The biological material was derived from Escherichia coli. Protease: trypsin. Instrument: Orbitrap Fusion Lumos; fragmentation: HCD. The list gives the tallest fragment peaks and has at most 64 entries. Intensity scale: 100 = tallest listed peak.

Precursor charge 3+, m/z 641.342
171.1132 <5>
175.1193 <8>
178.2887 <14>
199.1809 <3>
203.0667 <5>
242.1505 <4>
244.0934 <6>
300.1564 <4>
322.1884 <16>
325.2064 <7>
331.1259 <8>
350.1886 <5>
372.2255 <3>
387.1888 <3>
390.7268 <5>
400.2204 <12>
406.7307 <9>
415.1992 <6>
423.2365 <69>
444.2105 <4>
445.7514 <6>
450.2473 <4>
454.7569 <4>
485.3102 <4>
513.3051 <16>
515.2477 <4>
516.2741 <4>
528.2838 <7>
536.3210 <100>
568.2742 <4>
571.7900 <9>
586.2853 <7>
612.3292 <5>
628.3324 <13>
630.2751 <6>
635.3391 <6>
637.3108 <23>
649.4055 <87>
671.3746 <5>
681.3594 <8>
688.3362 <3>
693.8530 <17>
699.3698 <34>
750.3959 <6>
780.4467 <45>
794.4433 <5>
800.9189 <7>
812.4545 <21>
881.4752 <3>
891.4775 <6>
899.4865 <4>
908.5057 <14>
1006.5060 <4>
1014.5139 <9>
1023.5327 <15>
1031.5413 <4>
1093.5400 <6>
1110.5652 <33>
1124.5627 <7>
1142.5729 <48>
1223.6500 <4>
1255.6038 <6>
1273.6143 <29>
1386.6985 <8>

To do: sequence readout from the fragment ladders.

The uncharged mass of the precursor at m/z 641.342 (3+) is 1921.004 Da.

y ladder from the C-terminus, baseline water + proton = 19.018:
y1 175.1193: +156.1015 = R
y2 322.1884: +147.0691 = F
y3 423.2365: +101.0481 = T
y4 536.3210: +113.0845 = L/I
y5 649.4055: +113.0845 = L/I
y6 780.4467: +131.0412 = M
y7 908.5057: +128.0590 = Q
y8 1023.5327: +115.0270 = D
y9 1110.5652: +87.0325 = S
y10 1223.6500: +113.0848 = L/I
Last y ion to whole peptide (MH+): 698.36 = residues left unassigned

b-ion ladder, read starting at the N-terminus, from a single proton (1.007):
b2 171.1132: +170.1059 = tentatively A + V, or G + L/I, order unknown
b3 242.1505: +71.0373 = A
b5 400.2204: +158.0699 = tentatively A + S, or G + T, order unknown
b6 513.3051: +113.0847 = L/I
b7 628.3324: +115.0273 = D
b8 699.3698: +71.0374 = A
b9 812.4545: +113.0847 = L/I
b10 899.4865: +87.0320 = S
b11 1014.5139: +115.0274 = D
b12 1142.5729: +128.0590 = Q
b13 1273.6143: +131.0414 = M
b14 1386.6985: +113.0842 = L/I

From these steps alone: {170.1059}A{158.0699}LDALSDQMLLTFR. Each L may be isoleucine.

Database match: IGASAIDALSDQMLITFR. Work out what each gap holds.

IG weighs 170.106, for the gap of 170.1059.
SA weighs 158.069, for the gap of 158.0699.
Total: 1920.998 Da calculated, 1921.004 Da from the precursor.

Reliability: secure, 99%
Ions assigned: b2 171.1132, y1 175.1193, internal SD 203.0667, b3 242.1505, internal DQ 244.0934, internal AID 300.1564, y2 322.1884, y5(2+) 325.2064, internal SDQ 331.1259, a5 372.2255, internal SAID 387.1888, y6(2+) 390.7268, b5 400.2204, y3 423.2365, internal LSDQ 444.2105, y7-H2O(2+) 445.7514, y7(2+) 454.7569, a6 485.3102, b6 513.3051, y4 536.3210, y10(2+) 612.3292, b7 628.3324, precursor-H2O(3+) 635.3391, y5 649.4055, a8 671.3746, b8-H2O 681.3594, b8 699.3698, y6 780.4467, b9-H2O 794.4433, b9 812.4545, b10-H2O 881.4752, y7-NH3 891.4775, b10 899.4865, y7 908.5057, y8-NH3 1006.5060, b11 1014.5139, y8 1023.5327, y9-NH3 1093.5400, y9 1110.5652, b12-H2O 1124.5627, b12 1142.5729, y10 1223.6500, b13-H2O 1255.6038, b13 1273.6143, b14 1386.6985